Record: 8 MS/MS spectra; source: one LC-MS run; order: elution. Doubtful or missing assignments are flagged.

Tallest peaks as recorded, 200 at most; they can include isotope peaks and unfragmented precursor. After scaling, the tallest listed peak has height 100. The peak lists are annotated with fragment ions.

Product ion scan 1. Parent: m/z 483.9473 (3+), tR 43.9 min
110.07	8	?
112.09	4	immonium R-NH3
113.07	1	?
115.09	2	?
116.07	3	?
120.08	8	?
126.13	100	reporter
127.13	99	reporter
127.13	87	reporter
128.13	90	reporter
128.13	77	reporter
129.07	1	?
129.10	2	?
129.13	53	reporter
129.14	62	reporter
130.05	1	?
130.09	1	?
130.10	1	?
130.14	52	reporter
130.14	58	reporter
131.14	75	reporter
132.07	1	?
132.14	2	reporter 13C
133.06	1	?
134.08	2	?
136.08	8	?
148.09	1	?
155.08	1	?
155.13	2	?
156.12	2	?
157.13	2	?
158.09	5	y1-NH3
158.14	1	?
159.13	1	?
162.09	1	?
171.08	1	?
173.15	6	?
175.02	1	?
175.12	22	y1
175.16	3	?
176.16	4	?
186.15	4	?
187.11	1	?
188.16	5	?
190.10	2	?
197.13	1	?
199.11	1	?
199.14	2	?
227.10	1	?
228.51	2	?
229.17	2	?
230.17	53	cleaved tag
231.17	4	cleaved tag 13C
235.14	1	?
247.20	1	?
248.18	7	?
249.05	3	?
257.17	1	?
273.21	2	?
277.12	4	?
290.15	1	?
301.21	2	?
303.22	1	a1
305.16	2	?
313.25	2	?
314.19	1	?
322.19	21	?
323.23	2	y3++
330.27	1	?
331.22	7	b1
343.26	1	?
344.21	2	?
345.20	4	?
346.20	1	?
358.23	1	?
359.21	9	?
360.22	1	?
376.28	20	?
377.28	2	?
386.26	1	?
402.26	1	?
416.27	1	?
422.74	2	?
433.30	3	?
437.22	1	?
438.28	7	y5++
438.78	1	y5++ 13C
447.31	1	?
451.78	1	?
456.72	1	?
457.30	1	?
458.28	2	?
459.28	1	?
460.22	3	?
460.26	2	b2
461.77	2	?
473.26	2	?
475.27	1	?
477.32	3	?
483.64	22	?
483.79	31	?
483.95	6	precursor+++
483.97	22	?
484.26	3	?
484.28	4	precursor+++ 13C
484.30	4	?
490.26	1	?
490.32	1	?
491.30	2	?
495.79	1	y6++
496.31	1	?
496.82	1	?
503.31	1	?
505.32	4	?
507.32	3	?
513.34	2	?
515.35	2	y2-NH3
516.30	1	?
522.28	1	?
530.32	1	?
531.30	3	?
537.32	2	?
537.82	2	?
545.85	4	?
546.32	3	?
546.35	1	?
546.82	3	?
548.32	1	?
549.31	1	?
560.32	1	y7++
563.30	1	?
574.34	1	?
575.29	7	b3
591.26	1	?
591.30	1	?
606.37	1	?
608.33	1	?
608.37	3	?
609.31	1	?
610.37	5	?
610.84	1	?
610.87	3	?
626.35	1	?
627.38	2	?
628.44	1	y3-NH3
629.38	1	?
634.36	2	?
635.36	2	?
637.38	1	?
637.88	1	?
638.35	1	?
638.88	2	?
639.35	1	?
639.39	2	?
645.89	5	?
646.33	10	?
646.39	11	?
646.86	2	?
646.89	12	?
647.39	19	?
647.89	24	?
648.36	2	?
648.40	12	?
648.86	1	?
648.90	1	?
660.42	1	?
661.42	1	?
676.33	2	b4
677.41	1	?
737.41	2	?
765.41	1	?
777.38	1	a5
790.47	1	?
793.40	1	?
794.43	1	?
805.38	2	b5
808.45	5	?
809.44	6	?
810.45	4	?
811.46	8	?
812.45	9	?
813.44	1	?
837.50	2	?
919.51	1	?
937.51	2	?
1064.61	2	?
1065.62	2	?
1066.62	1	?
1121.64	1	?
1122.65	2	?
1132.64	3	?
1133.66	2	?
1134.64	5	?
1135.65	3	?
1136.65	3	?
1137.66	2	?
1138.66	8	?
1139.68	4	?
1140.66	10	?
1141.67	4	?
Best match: [TMT6plex]-TEDTEIK[TMT6plex]R - more likely than not, 65%

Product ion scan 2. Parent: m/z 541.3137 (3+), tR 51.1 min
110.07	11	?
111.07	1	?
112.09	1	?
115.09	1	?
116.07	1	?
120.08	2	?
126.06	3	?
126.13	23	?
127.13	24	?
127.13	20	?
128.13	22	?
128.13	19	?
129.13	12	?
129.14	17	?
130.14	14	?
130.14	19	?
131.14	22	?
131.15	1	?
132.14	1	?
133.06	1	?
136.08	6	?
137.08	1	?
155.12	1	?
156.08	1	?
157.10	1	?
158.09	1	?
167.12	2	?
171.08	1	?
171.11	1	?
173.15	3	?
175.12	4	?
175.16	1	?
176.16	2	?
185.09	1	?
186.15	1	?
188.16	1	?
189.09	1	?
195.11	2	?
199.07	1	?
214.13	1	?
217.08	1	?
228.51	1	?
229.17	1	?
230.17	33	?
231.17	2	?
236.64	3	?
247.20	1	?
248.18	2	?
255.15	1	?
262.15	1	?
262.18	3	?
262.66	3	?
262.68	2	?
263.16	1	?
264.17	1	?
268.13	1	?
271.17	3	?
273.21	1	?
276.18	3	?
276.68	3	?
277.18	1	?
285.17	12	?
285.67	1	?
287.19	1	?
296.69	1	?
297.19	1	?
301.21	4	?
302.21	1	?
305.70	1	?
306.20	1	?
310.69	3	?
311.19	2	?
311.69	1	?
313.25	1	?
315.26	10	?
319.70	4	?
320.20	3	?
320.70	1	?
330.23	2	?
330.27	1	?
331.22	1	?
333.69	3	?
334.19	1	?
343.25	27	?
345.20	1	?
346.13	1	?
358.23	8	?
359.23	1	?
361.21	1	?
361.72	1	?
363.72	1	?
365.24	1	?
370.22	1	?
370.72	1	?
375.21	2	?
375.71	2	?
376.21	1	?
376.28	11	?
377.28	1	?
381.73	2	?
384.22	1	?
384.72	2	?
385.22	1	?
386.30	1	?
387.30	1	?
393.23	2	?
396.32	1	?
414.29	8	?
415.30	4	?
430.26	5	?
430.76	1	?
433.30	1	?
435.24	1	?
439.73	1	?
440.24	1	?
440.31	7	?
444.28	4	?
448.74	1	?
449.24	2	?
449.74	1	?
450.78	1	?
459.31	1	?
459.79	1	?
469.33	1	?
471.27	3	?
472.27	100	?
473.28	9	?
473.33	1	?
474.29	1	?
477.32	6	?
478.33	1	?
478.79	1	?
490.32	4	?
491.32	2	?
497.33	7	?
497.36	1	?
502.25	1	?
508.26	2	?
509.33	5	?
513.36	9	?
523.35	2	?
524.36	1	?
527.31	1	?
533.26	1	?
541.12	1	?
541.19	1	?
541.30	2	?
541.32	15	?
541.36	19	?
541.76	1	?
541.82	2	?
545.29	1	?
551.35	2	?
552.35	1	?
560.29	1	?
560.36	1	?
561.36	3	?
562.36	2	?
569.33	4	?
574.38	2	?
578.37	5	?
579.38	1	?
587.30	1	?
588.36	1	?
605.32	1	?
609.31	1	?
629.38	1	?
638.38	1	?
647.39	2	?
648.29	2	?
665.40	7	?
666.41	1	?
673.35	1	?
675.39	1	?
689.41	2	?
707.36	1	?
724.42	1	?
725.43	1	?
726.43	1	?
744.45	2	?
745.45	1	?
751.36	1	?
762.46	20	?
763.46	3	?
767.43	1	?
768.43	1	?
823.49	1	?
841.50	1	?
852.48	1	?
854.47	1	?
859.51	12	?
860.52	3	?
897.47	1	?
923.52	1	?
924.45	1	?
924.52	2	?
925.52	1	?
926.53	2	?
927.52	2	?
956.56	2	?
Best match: no confident match

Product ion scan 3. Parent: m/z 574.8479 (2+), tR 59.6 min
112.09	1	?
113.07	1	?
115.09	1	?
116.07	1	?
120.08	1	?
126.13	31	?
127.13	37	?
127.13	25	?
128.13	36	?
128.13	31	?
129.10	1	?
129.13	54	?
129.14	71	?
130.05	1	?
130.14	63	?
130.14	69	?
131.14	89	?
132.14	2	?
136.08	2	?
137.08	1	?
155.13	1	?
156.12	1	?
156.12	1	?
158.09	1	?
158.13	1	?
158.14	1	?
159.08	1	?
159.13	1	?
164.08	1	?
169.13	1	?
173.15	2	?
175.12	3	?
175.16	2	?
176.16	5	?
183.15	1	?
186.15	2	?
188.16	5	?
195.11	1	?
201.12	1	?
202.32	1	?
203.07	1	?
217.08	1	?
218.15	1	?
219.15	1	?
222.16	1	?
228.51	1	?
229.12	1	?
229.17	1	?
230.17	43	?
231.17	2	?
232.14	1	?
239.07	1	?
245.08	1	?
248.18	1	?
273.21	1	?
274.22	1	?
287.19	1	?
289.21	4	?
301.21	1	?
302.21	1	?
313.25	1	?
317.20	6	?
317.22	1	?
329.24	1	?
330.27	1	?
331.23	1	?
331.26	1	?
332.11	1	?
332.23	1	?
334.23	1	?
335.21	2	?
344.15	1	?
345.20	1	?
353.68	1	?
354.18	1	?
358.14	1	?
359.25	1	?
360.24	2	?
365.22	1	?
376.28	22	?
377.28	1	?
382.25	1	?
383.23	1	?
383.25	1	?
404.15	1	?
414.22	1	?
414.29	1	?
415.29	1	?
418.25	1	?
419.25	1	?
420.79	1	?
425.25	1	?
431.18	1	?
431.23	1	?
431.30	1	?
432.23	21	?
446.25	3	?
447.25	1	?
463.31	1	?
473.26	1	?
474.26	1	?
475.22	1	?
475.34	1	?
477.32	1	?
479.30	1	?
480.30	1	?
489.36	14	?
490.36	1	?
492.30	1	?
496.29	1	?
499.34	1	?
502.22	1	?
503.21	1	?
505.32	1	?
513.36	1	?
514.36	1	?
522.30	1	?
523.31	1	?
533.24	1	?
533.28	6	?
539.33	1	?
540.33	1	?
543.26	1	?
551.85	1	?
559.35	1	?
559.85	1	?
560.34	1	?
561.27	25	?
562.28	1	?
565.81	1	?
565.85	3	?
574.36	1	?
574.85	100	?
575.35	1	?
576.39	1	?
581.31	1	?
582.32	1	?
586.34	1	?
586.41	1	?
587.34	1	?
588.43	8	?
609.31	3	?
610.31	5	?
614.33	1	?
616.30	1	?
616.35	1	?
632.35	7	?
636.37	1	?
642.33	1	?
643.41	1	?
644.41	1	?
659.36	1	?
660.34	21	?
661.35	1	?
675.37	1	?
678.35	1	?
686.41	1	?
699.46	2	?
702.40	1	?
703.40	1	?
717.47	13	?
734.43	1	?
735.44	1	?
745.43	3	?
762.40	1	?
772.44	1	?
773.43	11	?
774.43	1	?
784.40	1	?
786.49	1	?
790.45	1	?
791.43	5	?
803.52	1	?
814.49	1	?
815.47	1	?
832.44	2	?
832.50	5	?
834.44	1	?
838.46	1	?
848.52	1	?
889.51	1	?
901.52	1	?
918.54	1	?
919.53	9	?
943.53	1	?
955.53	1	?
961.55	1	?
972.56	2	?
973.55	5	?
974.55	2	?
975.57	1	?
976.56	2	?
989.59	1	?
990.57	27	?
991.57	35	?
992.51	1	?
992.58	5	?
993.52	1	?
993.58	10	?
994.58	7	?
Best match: unidentified

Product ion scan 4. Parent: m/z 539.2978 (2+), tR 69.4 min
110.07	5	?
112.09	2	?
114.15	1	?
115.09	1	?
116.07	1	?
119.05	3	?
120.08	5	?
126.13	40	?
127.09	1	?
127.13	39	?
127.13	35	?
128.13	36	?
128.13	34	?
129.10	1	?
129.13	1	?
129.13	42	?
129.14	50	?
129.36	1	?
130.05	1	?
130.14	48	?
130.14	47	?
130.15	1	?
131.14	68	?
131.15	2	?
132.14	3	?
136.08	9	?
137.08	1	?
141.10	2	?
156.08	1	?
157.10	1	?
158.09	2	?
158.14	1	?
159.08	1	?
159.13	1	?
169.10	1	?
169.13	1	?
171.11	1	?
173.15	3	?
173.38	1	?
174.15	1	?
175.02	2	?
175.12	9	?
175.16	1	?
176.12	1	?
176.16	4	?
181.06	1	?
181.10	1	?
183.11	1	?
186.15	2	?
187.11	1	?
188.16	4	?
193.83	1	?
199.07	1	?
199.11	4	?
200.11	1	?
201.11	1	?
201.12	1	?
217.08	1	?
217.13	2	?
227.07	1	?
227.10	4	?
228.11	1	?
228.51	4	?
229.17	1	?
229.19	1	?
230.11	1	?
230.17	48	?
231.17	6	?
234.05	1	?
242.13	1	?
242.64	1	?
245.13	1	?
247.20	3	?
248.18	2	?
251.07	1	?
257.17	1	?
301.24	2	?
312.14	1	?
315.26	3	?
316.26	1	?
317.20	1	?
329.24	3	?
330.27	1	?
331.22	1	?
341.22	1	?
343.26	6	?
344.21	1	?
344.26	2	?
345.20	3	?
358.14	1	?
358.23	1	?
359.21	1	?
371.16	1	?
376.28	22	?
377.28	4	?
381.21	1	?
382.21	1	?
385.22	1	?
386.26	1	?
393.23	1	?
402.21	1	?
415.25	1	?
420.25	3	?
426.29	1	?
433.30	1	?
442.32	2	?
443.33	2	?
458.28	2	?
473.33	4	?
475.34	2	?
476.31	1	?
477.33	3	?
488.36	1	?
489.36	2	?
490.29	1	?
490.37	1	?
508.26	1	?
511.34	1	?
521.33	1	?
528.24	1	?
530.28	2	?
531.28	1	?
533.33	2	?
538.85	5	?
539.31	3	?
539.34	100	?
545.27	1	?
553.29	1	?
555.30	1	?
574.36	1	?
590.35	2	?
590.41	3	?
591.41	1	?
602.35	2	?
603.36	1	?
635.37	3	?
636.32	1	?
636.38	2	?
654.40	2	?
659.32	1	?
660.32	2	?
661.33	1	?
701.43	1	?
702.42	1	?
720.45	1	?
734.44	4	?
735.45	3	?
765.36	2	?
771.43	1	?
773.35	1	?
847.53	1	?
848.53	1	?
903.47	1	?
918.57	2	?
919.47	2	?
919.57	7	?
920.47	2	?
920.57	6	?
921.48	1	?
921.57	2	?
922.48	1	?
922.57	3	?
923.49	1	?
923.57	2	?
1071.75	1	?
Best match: unassigned

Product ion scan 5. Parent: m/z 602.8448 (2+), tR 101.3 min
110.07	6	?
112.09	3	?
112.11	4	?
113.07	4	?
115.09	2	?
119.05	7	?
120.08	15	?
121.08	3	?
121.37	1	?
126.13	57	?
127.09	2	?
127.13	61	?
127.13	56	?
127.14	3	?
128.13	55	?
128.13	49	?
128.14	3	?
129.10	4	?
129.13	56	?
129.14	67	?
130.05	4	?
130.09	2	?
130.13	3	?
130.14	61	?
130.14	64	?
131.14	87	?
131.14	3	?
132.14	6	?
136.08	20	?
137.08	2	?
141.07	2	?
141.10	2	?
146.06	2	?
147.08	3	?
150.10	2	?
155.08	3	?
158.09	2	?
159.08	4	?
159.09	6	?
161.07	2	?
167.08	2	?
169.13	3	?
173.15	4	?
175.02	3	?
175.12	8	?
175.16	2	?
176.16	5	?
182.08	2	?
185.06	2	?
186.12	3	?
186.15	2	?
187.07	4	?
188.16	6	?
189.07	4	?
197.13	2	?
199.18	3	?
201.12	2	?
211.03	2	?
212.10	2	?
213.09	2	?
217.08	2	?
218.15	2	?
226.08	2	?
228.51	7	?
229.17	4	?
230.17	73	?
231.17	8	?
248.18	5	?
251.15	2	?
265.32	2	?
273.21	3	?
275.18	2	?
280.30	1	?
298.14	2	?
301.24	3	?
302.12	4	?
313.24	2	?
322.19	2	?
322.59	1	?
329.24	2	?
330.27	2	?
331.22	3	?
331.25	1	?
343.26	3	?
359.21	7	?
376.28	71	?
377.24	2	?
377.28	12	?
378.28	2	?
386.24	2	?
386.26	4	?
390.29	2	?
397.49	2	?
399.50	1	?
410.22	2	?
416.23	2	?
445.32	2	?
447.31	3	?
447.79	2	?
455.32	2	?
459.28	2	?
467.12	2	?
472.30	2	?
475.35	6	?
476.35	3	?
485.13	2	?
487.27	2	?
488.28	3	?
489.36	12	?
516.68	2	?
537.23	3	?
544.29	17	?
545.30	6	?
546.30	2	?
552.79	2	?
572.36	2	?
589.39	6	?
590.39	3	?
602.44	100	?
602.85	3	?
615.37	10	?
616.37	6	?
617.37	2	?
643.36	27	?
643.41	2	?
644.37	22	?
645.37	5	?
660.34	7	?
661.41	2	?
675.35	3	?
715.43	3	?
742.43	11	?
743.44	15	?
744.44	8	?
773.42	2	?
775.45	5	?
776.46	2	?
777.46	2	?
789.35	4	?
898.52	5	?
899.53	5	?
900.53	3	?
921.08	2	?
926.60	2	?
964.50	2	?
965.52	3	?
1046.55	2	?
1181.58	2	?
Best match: no reliable match

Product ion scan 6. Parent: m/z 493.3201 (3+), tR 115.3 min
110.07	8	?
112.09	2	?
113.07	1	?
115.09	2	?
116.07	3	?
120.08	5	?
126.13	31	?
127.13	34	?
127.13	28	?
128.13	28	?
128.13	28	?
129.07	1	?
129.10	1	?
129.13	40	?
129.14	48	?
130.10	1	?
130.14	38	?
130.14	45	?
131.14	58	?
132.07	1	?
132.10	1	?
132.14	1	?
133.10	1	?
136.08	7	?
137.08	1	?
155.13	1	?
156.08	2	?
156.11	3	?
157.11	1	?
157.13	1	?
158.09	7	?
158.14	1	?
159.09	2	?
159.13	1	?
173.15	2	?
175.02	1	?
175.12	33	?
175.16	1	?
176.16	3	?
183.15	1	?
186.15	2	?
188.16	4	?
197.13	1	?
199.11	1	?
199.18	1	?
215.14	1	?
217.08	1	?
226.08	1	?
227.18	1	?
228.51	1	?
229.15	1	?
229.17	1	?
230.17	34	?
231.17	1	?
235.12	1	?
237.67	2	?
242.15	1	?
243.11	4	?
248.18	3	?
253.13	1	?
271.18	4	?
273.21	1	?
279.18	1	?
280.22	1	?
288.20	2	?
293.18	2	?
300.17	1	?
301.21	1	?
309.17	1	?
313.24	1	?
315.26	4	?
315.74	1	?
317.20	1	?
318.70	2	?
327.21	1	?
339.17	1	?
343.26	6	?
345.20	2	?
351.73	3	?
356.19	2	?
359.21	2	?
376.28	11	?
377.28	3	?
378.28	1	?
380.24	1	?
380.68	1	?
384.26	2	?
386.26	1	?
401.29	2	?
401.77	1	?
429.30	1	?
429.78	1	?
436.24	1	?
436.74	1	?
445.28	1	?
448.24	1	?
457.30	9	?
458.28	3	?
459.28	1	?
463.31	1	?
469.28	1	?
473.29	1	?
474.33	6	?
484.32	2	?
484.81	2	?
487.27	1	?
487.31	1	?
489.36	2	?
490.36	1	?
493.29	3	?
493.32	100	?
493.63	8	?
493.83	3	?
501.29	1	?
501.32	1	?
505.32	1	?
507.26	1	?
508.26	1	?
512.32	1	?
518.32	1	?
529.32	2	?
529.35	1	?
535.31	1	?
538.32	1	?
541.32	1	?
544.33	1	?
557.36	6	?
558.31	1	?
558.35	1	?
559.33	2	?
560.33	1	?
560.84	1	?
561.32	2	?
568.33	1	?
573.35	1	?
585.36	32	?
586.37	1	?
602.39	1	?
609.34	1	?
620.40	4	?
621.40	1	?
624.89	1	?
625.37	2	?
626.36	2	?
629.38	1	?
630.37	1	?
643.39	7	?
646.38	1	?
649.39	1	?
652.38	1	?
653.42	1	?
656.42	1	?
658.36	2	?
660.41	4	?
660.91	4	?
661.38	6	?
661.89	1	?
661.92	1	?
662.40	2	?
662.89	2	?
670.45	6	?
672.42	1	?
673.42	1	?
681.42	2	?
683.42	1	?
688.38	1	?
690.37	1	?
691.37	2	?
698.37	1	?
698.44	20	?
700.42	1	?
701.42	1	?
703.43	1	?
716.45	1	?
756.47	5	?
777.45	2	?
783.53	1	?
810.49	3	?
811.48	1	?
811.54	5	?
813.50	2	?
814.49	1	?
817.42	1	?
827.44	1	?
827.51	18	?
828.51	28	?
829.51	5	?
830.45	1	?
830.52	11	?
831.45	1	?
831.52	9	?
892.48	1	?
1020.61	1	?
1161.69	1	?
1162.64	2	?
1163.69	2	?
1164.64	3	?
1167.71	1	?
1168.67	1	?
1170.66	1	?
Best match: no reliable match

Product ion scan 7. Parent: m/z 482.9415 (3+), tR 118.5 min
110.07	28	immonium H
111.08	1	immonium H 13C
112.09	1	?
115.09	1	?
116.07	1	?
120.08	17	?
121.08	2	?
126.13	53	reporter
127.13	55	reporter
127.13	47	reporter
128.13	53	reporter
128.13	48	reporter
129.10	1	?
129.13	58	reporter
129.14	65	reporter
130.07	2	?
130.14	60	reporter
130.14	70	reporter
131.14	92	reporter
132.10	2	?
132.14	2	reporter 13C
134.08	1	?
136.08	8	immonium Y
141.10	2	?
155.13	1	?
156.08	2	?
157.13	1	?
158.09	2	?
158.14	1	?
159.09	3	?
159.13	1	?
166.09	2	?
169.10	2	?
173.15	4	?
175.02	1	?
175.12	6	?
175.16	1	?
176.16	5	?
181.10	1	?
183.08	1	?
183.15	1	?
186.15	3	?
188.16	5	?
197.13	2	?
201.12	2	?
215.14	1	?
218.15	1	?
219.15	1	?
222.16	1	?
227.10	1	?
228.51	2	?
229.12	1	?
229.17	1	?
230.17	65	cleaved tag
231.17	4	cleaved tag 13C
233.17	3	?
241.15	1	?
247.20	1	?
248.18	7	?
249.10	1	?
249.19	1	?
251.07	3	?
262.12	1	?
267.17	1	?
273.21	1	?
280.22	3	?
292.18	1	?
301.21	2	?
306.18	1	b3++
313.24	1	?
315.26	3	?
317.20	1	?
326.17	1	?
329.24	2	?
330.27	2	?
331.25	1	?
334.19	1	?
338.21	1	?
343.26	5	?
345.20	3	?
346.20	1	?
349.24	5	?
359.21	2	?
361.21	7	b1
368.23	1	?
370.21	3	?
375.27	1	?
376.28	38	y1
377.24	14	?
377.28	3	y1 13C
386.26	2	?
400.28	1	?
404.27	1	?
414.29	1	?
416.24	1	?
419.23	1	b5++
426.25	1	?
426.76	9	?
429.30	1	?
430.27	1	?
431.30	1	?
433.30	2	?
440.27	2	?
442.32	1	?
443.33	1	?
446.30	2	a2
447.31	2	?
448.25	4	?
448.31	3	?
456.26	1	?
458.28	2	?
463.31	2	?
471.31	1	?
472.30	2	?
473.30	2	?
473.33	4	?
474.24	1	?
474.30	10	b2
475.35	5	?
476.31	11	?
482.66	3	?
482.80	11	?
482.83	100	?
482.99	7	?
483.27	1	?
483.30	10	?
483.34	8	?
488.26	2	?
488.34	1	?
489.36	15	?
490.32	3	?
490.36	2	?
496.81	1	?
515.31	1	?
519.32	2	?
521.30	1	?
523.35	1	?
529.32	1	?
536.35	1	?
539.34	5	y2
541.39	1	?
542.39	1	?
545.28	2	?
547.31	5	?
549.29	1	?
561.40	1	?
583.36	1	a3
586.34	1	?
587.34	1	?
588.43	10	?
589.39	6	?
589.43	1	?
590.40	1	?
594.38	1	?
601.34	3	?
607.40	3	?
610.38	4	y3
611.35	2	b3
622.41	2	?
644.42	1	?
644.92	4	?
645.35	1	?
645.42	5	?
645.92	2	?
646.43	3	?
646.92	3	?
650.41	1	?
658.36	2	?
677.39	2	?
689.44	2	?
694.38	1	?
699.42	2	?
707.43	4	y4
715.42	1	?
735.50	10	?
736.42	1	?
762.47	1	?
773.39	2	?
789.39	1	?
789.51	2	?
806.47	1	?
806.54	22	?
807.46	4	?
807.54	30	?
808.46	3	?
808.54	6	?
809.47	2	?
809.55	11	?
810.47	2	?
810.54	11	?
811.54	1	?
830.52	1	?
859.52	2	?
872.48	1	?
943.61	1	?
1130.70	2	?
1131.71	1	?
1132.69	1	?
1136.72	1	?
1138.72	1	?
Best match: [TMT6plex]-MIHEPAYK[TMT6plex] - highly likely, 85%
Precursor error: -5.5 ppm; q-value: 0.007

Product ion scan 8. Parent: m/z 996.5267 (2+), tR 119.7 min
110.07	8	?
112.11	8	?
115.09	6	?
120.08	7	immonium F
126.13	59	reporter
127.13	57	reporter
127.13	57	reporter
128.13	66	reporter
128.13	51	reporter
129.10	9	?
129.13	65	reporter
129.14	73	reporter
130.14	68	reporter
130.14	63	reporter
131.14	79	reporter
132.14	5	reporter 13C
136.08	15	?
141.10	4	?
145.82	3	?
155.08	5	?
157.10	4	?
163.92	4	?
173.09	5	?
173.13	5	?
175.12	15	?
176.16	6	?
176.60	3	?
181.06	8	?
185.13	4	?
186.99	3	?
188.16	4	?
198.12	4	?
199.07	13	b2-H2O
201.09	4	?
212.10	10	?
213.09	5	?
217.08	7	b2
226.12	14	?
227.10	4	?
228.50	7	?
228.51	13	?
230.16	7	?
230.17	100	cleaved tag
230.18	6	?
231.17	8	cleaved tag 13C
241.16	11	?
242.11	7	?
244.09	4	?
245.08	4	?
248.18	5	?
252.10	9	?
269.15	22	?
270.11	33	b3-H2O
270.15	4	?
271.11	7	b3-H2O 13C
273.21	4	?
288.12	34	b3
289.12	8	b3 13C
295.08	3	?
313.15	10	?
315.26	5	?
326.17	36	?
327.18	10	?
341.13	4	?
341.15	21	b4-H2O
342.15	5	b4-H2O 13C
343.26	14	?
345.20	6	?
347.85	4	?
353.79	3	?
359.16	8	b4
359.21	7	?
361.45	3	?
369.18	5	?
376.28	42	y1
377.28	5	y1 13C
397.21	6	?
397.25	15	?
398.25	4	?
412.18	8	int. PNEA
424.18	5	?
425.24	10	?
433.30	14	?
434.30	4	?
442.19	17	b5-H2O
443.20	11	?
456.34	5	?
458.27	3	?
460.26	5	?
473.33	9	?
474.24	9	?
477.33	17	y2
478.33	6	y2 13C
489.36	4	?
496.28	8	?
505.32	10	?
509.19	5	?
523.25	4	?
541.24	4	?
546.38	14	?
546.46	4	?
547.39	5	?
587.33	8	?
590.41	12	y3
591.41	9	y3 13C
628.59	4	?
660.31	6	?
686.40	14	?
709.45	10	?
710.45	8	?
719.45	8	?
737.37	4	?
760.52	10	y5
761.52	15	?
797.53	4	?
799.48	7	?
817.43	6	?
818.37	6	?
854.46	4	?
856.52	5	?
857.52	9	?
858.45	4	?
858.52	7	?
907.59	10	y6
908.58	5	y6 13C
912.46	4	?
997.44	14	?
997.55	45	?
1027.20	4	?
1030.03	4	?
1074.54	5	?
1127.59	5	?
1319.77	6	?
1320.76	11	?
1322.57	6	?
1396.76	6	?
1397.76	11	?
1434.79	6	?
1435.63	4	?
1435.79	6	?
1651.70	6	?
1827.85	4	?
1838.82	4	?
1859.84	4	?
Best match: [Acetyl]-SSAATVDPNEAFGLITK[TMT6plex] - highly likely, 95%
Precursor error: -1.3 ppm; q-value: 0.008

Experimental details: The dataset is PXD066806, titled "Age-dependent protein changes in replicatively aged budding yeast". organism=Saccharomyces cerevisiae. Nuclei isolated with a kit, bead-beaten in urea buffer, reduced, alkylated, methanol/chloroform precipitated, trypsin digested, C18 desalted, TMT labelled and pooled; nano C18 LC, 2 h gradient, Q Exactive HF-X, HCD MS2. Sample details: strain: BY4743 (diploid); material: isolated nuclei. Proteins were proteolysed with trypsin.